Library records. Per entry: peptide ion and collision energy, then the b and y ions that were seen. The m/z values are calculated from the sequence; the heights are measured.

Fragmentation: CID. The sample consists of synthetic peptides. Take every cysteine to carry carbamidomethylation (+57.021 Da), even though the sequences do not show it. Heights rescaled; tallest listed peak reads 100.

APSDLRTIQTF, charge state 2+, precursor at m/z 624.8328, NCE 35
256.129 ... 2 = b3; 267.134 ... 44 = y2; 320.674 ... 1 = b6(2+);
371.156 ... 13 = b4; 371.198 ... 13 = b7(2+); 383.216 ... 1 = y6(2+);
395.193 ... 15 = y3; 427.740 ... 3 = b8(2+); 484.240 ... 13 = b5;
491.769 ... 37 = b9(2+); 497.272 ... 1 = y8(2+); 508.277 ... 2 = y4;
540.788 ... 2 = y9(2+); 542.293 ... 69 = b10(2+); 589.314 ... 52 = y10(2+);
609.324 ... 3 = y5; 640.341 ... 17 = b6; 741.389 ... 12 = b7;
765.425 ... 19 = y6; 854.473 ... 82 = b8; 878.509 ... 16 = y7;
982.532 ... 100 = b9; 993.536 ... 7 = y8; 1080.568 ... 21 = y9;
1083.579 ... 7 = b10; 1177.621 ... 1 = y10

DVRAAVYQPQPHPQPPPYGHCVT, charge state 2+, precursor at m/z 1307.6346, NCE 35
371.204 ... 1 = b3; 379.165 ... 1 = y3; 442.241 ... 1 = b4;
513.278 ... 1 = b5; 516.224 ... 1 = y4; 573.245 ... 1 = y5;
612.346 ... 2 = b6; 613.320 ... 1 = b11(2+); 681.849 ... 1 = b12(2+);
695.322 ... 1 = y12(2+); 730.376 ... 1 = b13(2+); 736.308 ... 1 = y6;
775.410 ... 3 = b7; 794.405 ... 1 = b14(2+); 833.361 ... 8 = y7;
842.931 ... 1 = b15(2+); 856.404 ... 1 = y15(2+); 891.458 ... 1 = b16(2+);
903.468 ... 11 = b8; 920.433 ... 1 = y16(2+); 930.414 ... 12 = y8;
1000.521 ... 1 = b9; 1021.516 ... 1 = b18(2+); 1027.467 ... 100 = y9;
1050.026 ... 1 = b19(2+); 1051.499 ... 1 = y18(2+); 1087.018 ... 1 = y19(2+);
1118.556 ... 8 = b20(2+); 1122.536 ... 1 = y20(2+); 1128.580 ... 15 = b10;
1155.525 ... 1 = y10; 1198.571 ... 3 = b21(2+); 1200.587 ... 5 = y21(2+);
1225.632 ... 3 = b11; 1248.105 ... 15 = b22(2+); 1250.121 ... 79 = y22(2+);
1252.578 ... 24 = y11

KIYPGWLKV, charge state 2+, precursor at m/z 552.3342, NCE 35
242.186 ... 13 = b2; 246.181 ... 16 = y2; 280.166 ... 1 = b5(2+);
350.213 ... 3 = y6(2+); 359.265 ... 8 = y3; 373.205 ... 1 = b6(2+);
405.250 ... 34 = b3; 429.747 ... 2 = b7(2+); 431.745 ... 4 = y7(2+);
488.287 ... 1 = y8(2+); 493.795 ... 11 = b8(2+); 502.302 ... 14 = b4;
545.345 ... 2 = y4; 559.324 ... 2 = b5; 602.366 ... 5 = y5;
699.419 ... 95 = y6; 745.403 ... 23 = b6; 858.487 ... 83 = b7;
862.482 ... 100 = y7; 975.566 ... 60 = y8; 986.582 ... 10 = b8

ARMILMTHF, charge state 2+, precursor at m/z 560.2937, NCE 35
166.086 ... 28 = y1; 228.146 ... 2 = b2; 268.120 ... 2 = y4(2+);
293.181 ... 1 = b5(2+); 303.145 ... 2 = y2; 359.186 ... 1 = b3;
381.204 ... 4 = y6(2+); 404.193 ... 8 = y3; 409.225 ... 2 = b7(2+);
446.725 ... 100 = y7(2+); 472.270 ... 4 = b4; 477.754 ... 93 = b8(2+);
535.233 ... 3 = y4; 648.317 ... 18 = y5; 716.395 ... 2 = b6;
761.401 ... 14 = y6; 817.442 ... 1 = b7; 892.442 ... 21 = y7;
954.501 ... 50 = b8

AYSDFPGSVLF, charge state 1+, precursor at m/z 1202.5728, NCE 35
378.239 ... 1 = y3; 437.167 ... 1 = b4; 465.271 ... 1 = y4;
522.292 ... 1 = y5; 584.235 ... 4 = b5; 619.345 ... 86 = y6;
681.288 ... 2 = b6; 738.309 ... 4 = b7; 766.413 ... 19 = y7;
825.341 ... 10 = b8; 881.440 ... 1 = y8; 924.410 ... 100 = b9;
968.472 ... 6 = y9; 1037.494 ... 77 = b10; 1131.536 ... 1 = y10